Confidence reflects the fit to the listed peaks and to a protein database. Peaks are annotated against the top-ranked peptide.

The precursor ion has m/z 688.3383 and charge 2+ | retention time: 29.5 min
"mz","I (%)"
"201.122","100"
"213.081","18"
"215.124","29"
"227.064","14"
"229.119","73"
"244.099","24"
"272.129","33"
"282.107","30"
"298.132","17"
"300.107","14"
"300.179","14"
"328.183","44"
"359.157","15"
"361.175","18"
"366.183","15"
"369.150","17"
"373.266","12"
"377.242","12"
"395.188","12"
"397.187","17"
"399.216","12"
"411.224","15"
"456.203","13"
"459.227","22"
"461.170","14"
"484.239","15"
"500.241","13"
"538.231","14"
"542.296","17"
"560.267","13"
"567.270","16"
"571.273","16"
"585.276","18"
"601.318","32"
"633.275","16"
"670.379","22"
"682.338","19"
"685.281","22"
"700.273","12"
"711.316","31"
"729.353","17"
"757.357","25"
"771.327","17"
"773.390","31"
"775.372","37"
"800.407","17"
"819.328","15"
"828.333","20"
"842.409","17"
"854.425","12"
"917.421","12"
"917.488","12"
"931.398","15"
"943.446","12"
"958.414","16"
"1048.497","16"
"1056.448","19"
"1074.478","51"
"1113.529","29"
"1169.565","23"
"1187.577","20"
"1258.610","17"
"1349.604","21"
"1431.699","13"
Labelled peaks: 601.318 y6, 1048.497 y10, 229.119 b2 +DI, 328.183 b3 +V, 459.227 b4 +M, 560.267 b5 +T, 775.372 b7 +QS, 1074.478 b10 +PDS, 1187.577 b11 +L, 1258.610 b12 +A, 757.357 b7-H2O, 1056.448 b10-H2O, 1169.565 b11-H2O, 201.122 a2, 484.239 int(PDSLA)
Peptide: DIVMTQSPDSLAV
Match confidence: 99%
Chemical formula: C58H98N14O22S
Monoisotopic mass: 1374.6701 Da
Explained intensity: 37%
Cleavages seen: 8 of 12
Protein's organism: Homo sapiens

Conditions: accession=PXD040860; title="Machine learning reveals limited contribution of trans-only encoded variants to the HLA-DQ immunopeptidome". The sample is from Homo sapiens. Sample details: run type: fraction series; strain: IHW09052; material: HLA-homozygous B lymphoblastoid cells; medium: RPMI with 15% fetal bovine serum and sodium pyruvate; extract: HLA-DQ-bound peptides (SPVL3 antibody affinity eluate); fraction: RP-HPLC fraction 22. No protease was used to prepare these peptides. Acquisition instrument: TripleTOF 5600.